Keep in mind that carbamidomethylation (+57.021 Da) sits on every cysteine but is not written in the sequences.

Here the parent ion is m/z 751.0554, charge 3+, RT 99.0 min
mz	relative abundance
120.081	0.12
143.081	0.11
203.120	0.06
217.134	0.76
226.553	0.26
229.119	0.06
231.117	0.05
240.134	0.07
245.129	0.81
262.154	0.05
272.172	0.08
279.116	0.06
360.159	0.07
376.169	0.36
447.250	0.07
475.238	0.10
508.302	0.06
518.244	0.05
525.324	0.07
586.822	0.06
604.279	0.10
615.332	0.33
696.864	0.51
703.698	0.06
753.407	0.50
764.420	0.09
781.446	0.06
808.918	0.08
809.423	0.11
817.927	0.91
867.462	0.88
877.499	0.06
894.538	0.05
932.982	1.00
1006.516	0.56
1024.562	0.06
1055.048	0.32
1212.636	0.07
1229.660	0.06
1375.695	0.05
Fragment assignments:
272.172: y2
525.324: y4
781.446: y7
586.822: y10^2
1229.660: y11
615.332: y11^2
696.864: y12^2
753.407: y13^2
817.927: y14^2
867.462: y15^2
932.982: y16^2
1006.516: y17^2
1055.048: y18^2
703.698: y18^3
143.081: b2
240.134: b3
518.244: b5
508.302: y4-17
764.420: y7-17
877.499: y8-17
1024.562: y9-17
1212.636: y11-17
1375.695: y12-17
808.918: y14-18^2
203.120: int. MV-28
217.134: int. PF-28
229.119: int. VE
231.117: int. MV
245.129: int. PF
279.116: int. FM
360.159: int. MVE
376.169: int. PFM
475.238: int. PFMV
604.279: int. PFMVE
120.081: imm. F
809.423: y14-18^2 13C
Call: AAPFMVELYGMFINAAPRPR (confident)
Formula: C104H159N27O25S2
Calculated mass: 2250.1442 Da
Matched intensity: 95%
Cleavages seen: 12 of 19
From protein: Carbohydrate ABC transporter substrate-binding protein, CUT1 family (SAMN02745226_00049, A0A1M7RR52)
Residues: 353-372
Measured neutral mass: 2250.144 Da
Residues whose order the peaks leave open: M11-I13, N14-A16, P17-R18, P19-R20

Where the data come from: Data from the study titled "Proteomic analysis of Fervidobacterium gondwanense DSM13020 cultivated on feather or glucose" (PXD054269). Source species: Fervidobacterium gondwanense DSM 13020. Sample conditions: strain: DSM 13020; genome: CP126501. Enzyme: trypsin. The experiment used Orbitrap Exploris 480 as its mass spectrometer.